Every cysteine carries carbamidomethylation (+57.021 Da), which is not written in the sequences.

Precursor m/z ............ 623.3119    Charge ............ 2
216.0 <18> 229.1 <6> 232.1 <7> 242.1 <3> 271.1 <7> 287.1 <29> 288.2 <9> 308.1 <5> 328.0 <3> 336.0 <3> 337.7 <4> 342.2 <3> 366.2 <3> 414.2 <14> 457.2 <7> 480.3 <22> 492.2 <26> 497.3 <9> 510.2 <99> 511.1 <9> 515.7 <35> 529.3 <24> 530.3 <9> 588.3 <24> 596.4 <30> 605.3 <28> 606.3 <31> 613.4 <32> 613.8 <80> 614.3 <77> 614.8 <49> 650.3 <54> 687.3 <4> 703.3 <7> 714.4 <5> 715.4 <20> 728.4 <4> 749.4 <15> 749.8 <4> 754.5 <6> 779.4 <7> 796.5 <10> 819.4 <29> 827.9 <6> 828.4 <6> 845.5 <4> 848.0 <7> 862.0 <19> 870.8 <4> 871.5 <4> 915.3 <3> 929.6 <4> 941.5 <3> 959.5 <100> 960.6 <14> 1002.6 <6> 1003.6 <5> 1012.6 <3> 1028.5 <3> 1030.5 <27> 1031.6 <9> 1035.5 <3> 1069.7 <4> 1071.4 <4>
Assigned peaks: y_4 at 492.2, y_6 at 650.3, y_7 at 749.4, y_9 at 959.5, y_10 at 1030.5, y_10++ at 515.7, b_2 at 216.0, b_3 at 287.1, b_5 at 497.3, b_6 at 596.4, b_8 at 754.5, b_11 at 1071.4, y_8-NH3 at 845.5, y_9-H2O at 941.5, b_4-H2O at 366.2, b_5-NH3 at 480.3, parent-H2O++ at 613.8, y_9 M+1 at 960.6, y_10 M+1 at 1031.6
Match: SQAPLVGTGMER (fairly confident)
Formula: C51H88N16O18S | Calculated mass: 1244.6183 Da | Error: -7.3 ppm | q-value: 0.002 | Precursor neutral mass: 1244.609 Da | Stretches of unproven order: S1-Q2, P4-L5, G7-T8, G9-E11

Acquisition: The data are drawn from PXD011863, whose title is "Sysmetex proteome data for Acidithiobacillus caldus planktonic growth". Sample: Acidithiobacillus caldus. Experimental condition: material: planktonic cells. Protease used: trypsin. The experiment used LTQ Orbitrap Elite as its mass spectrometer. Fragments were measured at unit resolution, so match them within 0.5 m/z.